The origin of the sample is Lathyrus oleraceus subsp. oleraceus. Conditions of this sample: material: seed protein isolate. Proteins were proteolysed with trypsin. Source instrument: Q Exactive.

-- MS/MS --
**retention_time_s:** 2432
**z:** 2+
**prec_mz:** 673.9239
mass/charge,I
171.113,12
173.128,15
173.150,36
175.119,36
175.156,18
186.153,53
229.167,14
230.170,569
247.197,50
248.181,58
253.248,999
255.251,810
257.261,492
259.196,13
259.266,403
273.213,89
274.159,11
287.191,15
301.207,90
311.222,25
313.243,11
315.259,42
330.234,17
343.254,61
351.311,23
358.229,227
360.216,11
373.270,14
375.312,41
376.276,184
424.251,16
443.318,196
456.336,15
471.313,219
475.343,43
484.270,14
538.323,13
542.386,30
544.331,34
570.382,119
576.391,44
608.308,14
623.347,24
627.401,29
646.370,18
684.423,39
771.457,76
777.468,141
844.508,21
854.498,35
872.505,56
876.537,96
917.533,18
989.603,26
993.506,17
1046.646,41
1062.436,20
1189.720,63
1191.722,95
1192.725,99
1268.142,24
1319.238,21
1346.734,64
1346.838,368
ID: [+229.1629]-AGIVGGSTVK[+229.1629]
Certainty: very strong
Monoisotopic mass: 1345.8335 Da
Error: -0.2 ppm
Intensity explained: 41%
Cleavages seen: 9 of 9
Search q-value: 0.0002
Protein match: Adenylyl cyclase-associated protein (KIW84_074285, A0A9D5A099)
Residues whose order the peaks leave open: none
Annotated peaks:
376.276 → y(1)
475.343 → y(2)
576.391 → y(3)
777.468 → y(6)
876.537 → y(7)
1046.646 → y(9)
301.207 → b(1)
358.229 → b(2)
471.313 → b(3)
570.382 → b(4)
627.401 → b(5)
684.423 → b(6)
771.457 → b(7)
872.505 → b(8)
854.498 → b(8)-H2O
273.213 → a(1)
330.234 → a(2)
443.318 → a(3)
542.386 → a(4)
844.508 → a(8)
1346.838 → p
230.170 → tag ion